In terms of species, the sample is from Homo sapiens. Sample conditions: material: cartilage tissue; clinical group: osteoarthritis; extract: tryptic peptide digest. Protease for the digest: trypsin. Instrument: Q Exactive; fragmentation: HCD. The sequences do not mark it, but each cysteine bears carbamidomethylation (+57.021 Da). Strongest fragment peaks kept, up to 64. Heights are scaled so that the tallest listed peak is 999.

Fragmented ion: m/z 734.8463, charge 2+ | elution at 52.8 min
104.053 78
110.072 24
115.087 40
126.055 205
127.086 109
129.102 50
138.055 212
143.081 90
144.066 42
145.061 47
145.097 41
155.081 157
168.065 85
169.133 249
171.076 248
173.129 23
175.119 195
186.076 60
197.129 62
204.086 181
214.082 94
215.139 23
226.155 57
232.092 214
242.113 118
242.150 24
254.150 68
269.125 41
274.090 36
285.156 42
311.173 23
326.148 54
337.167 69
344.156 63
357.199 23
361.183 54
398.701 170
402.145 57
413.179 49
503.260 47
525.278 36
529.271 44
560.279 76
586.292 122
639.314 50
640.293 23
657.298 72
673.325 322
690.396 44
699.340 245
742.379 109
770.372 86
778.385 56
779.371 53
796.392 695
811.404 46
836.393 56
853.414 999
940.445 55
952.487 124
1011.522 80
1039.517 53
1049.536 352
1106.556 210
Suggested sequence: SGSMGPVGPP[Oxidation]GPAGER
Estimated confidence: almost certain
Modifications: oxidation on P10 | Monoisotopic mass: 1467.6776 Da | Mass error: +0.3 ppm | Share of listed intensity explained: 66% | Backbone bonds with an ion: 12 of 15 | Source protein: Collagen alpha-1(XVI) chain (COL16A1, Q07092) | Protein positions: 1394-1409 | Precursor neutral mass: 1467.678 Da
Annotation: 104.053: Imm-M; 127.086: internal GP-CO; 143.081: internal P[Oxidation]G-CO; 145.061: b2; 155.081: internal GP; 169.133: internal PV-CO; 171.076: internal P[Oxidation]G; 175.119: y1; 197.129: internal PV; 214.082: b3-H2O; 232.092: b3; 254.150: internal GPV; 311.173: internal GPVG; 344.156: y3-NH3; 361.183: y3; 398.701: y8++; 402.145: b5-H2O; 525.278: y11++; 529.271: y5; 586.292: y6; 699.340: y7; 778.385: y8-H2O; 779.371: y8-NH3; 796.392: y8; 836.393: y9-NH3; 853.414: y9; 952.487: y10; 1049.536: y11; 1106.556: y12